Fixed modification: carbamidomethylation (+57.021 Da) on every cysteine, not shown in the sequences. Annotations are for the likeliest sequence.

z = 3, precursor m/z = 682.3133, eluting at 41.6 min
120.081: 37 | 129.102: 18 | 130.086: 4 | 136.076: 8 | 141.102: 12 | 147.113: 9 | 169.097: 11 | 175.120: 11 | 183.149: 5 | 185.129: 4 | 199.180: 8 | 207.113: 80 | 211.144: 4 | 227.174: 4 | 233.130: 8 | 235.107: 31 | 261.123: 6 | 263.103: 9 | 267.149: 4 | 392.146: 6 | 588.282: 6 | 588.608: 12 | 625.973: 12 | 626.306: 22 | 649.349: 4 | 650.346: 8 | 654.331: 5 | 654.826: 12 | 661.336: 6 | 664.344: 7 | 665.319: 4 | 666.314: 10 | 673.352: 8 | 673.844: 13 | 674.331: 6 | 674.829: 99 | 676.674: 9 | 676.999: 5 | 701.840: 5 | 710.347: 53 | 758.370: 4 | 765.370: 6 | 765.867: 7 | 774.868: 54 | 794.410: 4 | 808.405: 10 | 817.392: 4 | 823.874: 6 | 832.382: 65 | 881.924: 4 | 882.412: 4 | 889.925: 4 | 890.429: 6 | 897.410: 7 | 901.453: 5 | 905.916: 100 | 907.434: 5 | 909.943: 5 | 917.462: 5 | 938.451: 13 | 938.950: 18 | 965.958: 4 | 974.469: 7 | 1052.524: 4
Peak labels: 175.120 -> y1 +R; 626.306 -> y11++; 674.829 -> y12++ +P; 710.347 -> y13++ +A; 774.868 -> y14++ +E; 832.382 -> y15++ +D; 905.916 -> y16++ +F; 235.107 -> b2 +SF; 666.314 -> y12-NH3++; 701.840 -> y13-NH3++; 765.867 -> y14-H2O++; 823.874 -> y15-NH3++; 897.410 -> y16-NH3++; 207.113 -> a2; 141.102 -> int(AP-CO); 169.097 -> int(AP); 263.103 -> int(FD); 392.146 -> int(FDE); 120.081 -> imm(F)
Ranking: {"SFFDEAPAFSGGRNNSWR": "fairly high"}
Modifications: none | Formula: C91H125N27O28 | Precursor mass error: -0.3 ppm | Share of listed intensity explained: 67% | Observed mass: 2043.918 Da | Residues whose order the peaks leave open: S1-F2, A8-W17

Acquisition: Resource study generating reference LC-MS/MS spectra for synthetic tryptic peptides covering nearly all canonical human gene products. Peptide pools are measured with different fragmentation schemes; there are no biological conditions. Conditions of this sample: run type: standard. For these spectra the fragmentation method was HCD. The sample consists of synthetic peptides.